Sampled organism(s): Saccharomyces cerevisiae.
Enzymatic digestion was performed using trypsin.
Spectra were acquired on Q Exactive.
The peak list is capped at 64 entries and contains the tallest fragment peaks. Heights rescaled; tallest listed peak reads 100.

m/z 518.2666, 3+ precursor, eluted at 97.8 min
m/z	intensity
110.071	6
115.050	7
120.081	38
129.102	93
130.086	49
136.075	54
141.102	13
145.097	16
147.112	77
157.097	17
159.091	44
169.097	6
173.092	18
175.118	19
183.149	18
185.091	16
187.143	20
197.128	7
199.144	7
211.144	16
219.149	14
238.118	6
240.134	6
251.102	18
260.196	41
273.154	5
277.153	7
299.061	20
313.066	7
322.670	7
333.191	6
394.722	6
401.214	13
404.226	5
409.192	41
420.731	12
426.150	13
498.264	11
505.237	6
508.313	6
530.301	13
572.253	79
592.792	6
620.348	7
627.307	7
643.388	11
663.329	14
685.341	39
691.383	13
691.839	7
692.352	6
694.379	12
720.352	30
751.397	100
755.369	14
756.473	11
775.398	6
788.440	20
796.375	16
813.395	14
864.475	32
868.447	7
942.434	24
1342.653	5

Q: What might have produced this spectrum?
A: IPSAK(+114.04)EQLYC(+45.99)LK
Estimated confidence: strong, 90%

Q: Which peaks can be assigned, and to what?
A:
- 129.10: y1-18
- 572.25: y4
- 147.11: y1
- 136.08: imm. Y
- 130.09: y1-17
- 260.20: y2
- 409.19: y3
- 685.34: y5
- 720.35: y11^2
- 942.43: y7
- 183.15: a2
- 157.10: internal-PS-28
- 211.14: b2
- 796.38: y6-17
- 185.09: internal-PS
- 813.40: y6
- 755.37: internal-PSAK(+114.04)EQ
- 426.15: internal-LYC(+45.99)
- 401.21: internal-SAK(+114.04)
- 498.26: internal-PSAK(+114.04)
- 313.07: internal-YC(+45.99)
- 277.15: internal-LY
- 627.31: internal-PSAK(+114.04)E
- 868.45: b7
- 592.79: y8^2
- 1342.65: y10

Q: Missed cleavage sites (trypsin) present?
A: Count: 0.